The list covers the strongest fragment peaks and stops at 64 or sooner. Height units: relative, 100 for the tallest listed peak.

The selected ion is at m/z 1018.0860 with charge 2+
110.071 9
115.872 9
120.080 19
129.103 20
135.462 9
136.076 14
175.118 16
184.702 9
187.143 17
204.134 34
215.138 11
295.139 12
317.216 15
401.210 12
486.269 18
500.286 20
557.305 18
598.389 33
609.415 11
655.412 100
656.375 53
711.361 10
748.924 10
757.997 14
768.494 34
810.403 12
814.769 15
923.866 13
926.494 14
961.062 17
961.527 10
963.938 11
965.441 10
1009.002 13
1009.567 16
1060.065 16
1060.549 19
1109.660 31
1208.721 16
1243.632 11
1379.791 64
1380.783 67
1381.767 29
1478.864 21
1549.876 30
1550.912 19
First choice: GVSK[GG]AVGNVNNIIGPALIGK (99%)
PTMs: a diglycine remnant of ubiquitin on K4; Molecular formula: C89H155N27O27; Intensity explained: 62%; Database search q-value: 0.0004; Order not shown by the fragments: G1-K4, G7-N8, N10-I12, P15-L17, G19-K20
Peak identities: 129.103 (a2+) | 204.134 (y2+) | 317.216 (y3+) | 401.210 (int(SK[GG]A)) | 486.269 (b4+) | 557.305 (b5+) | 598.389 (y6+) | 655.412 (y7+) | 656.375 (b6+) | 768.494 (y8+) | 810.403 (b8-NH3+) | 926.494 (b9+) | 1009.567 (precursor-NH3++) | 1109.660 (y11+) | 1208.721 (y12+) | 1379.791 (y14+) | 1380.783 (y14+ 13C) | 1478.864 (y15+) | 1549.876 (y16+)

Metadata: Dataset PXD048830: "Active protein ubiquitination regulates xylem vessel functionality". Sample organism: Arabidopsis thaliana. Arabidopsis seedlings carrying inducible VND7-VP16-GR, vector control, and seiv6 or seiv9 suppressor mutants were treated with dexamethasone or DMSO for 6 h. Ubiquitinated peptides were enriched and profiled to see how VND7 induction changes ubiquitination and how seiv mutations disturb it. Experimental condition: material: seedling; treatment: dexamethasone (DEX); dose: 10 uM; time: 6 h; medium: Murashige and Skoog medium; extract: ubiquitin remnant (K-ε-GG) peptide immunoprecipitation. The protease used was trypsin. The peptide ions were fragmented by HCD; the mass spectrometer was Q Exactive Plus.